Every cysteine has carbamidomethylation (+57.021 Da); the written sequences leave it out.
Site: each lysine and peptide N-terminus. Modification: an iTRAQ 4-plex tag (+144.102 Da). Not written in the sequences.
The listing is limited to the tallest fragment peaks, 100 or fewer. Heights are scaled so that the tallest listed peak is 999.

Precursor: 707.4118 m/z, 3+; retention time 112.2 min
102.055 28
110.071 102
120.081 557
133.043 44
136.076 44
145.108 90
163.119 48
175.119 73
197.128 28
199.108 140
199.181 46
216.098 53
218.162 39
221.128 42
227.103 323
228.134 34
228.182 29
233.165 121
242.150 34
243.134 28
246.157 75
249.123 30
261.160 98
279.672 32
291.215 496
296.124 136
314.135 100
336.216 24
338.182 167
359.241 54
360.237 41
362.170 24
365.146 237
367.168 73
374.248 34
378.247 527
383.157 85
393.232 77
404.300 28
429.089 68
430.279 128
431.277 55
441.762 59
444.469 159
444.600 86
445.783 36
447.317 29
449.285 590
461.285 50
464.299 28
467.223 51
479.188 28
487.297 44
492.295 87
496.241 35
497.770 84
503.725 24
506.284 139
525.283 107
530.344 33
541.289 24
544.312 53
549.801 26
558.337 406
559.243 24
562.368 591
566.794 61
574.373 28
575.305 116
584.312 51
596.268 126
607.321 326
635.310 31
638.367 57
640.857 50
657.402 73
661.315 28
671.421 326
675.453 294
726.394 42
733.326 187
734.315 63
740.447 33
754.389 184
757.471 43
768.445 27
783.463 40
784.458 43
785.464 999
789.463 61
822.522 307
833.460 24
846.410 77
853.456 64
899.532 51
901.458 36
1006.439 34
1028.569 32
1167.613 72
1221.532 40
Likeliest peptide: TLAQLNPESSLFIIASK (firm, 99%)
Modified residues: only the fixed ones
Molecular formula: C91[13C]6H162N22[15N]2O28
Calculated monoisotopic mass: 2119.2132 Da
Precursor error: +0.2 ppm
Matched intensity: 60%
Bonds covered: 12 of 16
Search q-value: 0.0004
Protein: Glucose-6-phosphate isomerase (GPI, P06744)
Observed mass: 2119.214 Da
Order not fixed by the main ion series: P7-L11
Marked peaks:
* 102.06 = immonium E
* 120.08 = immonium F
* 145.11 = cleaved tag
* 199.11 = int(PE-CO)
* 218.16 = a(1)
* 227.10 = int(PE)
* 228.13 = int(LN)
* 233.17 = int(LF-CO)
* 242.15 = int(QL)
* 246.16 = b(1)
* 261.16 = int(LF)
* 291.22 = y(1)
* 296.12 = int(PES-H2O)
* 314.14 = int(PES)
* 359.24 = b(2)
* 360.24 = y(2)-H2O
* 378.25 = y(2)
* 430.28 = b(3)
* 431.28 = y(3)-H2O
* 449.29 = y(3)
* 530.34 = a(4)
* 558.34 = b(4)
* 562.37 = y(4)
* 661.32 = int(PESSLF)
* 671.42 = b(5)
* 675.45 = y(5)
* 757.47 = a(6)
* 768.45 = b(6)-NH3
* 785.46 = b(6)
* 822.52 = y(6)
* 1167.61 = b(10)-H2O

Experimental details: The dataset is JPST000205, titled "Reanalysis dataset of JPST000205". The sample material stems from Homo sapiens. The sample: strain: HCT116; material: cells; health: colorectal cancer; itraq mix: metastatic clone (116, 117) vs non-metastatic parent clone (114, 115). Proteins were cut into peptides with trypsin. Analysis was carried out on LTQ Orbitrap Velos.